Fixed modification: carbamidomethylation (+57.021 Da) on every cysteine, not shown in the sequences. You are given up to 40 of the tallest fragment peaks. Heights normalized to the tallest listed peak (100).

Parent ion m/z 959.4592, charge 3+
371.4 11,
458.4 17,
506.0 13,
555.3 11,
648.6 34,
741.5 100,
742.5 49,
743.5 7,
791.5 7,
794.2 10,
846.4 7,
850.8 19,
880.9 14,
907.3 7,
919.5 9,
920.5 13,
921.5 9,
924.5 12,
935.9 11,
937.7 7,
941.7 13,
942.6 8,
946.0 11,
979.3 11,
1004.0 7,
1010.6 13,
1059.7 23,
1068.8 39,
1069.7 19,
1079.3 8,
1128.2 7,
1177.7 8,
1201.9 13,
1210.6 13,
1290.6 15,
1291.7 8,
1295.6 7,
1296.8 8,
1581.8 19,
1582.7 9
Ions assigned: 741.5 = y7+; 742.5 = y7+ iso1; 1068.8 = b22++; 648.6 = y13++; 1059.7 = b22-H2O++; 850.8 = y17++; 1581.8 = b16+; 458.4 = y4+; 1290.6 = b13+; 920.5 = b9+; 941.7 = y19-H2O++; 1010.6 = y10+; 506.0 = y10++; 979.3 = y20++; 371.4 = y7++; 794.2 = y16++; 921.5 = b9+ iso1; 1582.7 = b16+ iso1; 1291.7 = b13+ iso1; 1177.7 = b12+; 1079.3 = y22++
Suggested sequence: GPDSFTDAEGTVISGFP[+15.9949]GDP[+15.9949]GVP[+15.9949]GLP[+15.9949]GLR (40%)
Precursor neutral mass: 2875.356 Da

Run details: Sample organism: Rattus norvegicus. Experimental condition: strain: Sprague-Dawley; extract: decellularized extracellular matrix; sex: female. Digestion protease: trypsin. The spectra come from LTQ Orbitrap Velos, and fragmentation was by CID. Fragment tolerance: 0.5 m/z.